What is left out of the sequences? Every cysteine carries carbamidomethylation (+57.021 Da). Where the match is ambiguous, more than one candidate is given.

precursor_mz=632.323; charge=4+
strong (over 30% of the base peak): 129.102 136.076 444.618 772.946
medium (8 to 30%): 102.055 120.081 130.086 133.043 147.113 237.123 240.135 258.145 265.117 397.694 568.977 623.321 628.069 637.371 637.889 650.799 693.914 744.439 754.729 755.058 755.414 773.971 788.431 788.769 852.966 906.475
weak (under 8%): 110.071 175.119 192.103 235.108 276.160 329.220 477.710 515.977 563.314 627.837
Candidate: YTKQDGECGTLSKGELKELLEK
P(correct): 0.90
Modified residues: only the fixed ones
Chemical formula: C108H180N28O39S
Bonds covered: 8 of 21
Source protein: Filaggrin-2 (FLG2, Q5D862)
Location: 18-39
Organism: Homo sapiens
Stretches of unproven order: Y1-T2, K3-E7, S12-L20
Matched peaks: {"136.076": "Imm-Y", "129.102": "y1-H2O", "772.946": "y14^2+", "147.113": "y1", "237.123": "a2", "755.058": "y20^3+ 13C", "852.966": "y15^2+", "133.043": "Imm-C(cam)", "265.117": "b2", "693.914": "y12^2+", "568.977": "y15^3+", "637.371": "y11^2+", "102.055": "Imm-E", "628.069": "precursor-NH3^4+", "754.729": "y20^3+", "744.439": "y13^2+", "258.145": "y2-H2O", "130.086": "y1-NH3", "276.160": "y2", "329.220": "LSK internal"}

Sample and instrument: The sample derives from Homo sapiens. Protease used: trypsin. Fragmentation mode: HCD.